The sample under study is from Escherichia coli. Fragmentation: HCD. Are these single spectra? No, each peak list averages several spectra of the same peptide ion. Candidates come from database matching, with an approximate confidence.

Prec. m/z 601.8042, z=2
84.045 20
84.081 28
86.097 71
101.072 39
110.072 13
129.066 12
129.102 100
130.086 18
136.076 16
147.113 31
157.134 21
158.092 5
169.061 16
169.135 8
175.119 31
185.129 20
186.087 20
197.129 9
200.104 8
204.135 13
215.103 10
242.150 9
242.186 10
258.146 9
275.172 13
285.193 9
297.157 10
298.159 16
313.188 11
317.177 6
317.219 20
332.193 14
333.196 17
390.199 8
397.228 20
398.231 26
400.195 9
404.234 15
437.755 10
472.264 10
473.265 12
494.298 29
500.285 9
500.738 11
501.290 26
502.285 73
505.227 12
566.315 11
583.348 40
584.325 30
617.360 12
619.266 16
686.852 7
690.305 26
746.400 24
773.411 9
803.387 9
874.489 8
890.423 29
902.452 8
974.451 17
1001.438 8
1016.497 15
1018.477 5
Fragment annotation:
- 147.113: y1
- 275.172: y2
- 390.199: y3
- 505.227: y4
- 619.266: y5
- 690.305: y6
- 803.387: y7
- 890.423: y8
- 1018.477: y9
- 185.129: b2
- 313.188: b3
- 129.102: y1-H2O
- 130.086: y1-NH3
- 258.146: y2-NH3
- 500.738: y9-H2O^2
- 157.134: a2
- 285.193: a3
- 84.045: Q-NH3 immonium
- 84.081: K-NH3 immonium
- 86.097: L/I immonium
- 101.072: Q immonium
Match: LAQSLANN[Deamidated]DQK, probability 90%; else LAQSLAN[Deamidated]NDQK, probability 5%
PTMs: deamidation on N8
Elemental formula: C49H83N15O20
Calculated mass: 1201.5939 Da
Cleavages seen: 9 of 10
Protein: Siroheme synthase (cysG, P0AEA8)
Residues: 188-198
Species: Escherichia coli